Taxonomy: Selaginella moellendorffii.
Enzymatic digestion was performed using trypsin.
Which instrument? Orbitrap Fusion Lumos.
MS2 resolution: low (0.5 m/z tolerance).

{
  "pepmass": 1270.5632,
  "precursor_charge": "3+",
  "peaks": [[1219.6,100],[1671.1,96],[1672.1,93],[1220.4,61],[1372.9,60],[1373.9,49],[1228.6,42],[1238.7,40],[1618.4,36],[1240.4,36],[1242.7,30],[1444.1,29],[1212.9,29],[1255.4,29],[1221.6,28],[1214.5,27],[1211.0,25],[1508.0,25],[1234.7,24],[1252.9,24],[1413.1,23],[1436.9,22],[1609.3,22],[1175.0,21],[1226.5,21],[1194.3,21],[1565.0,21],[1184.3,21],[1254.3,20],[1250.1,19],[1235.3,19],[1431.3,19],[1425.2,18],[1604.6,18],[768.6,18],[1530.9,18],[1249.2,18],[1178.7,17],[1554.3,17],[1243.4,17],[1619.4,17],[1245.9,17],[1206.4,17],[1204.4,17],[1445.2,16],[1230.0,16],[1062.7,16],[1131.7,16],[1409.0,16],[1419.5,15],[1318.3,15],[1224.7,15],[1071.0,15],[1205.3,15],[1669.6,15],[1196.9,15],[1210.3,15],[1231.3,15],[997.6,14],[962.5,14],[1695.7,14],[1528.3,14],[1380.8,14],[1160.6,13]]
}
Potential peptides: {"ISGDDVSELHYQYYPPESQASAPDVVEEQPM(+15.99)QQG": 0.60}
Measured neutral mass: 3808.668 Da
Fragment annotation: y8 at 962.5, b17^2 at 997.6, y10 at 1160.6, b21^2 at 1184.3, b22-H2O^2 at 1211.0, b22^2 at 1219.6, y12 at 1372.9, y12 13C at 1373.9, b13 at 1508.0, y14 at 1530.9, b14 at 1671.1, b14 13C at 1672.1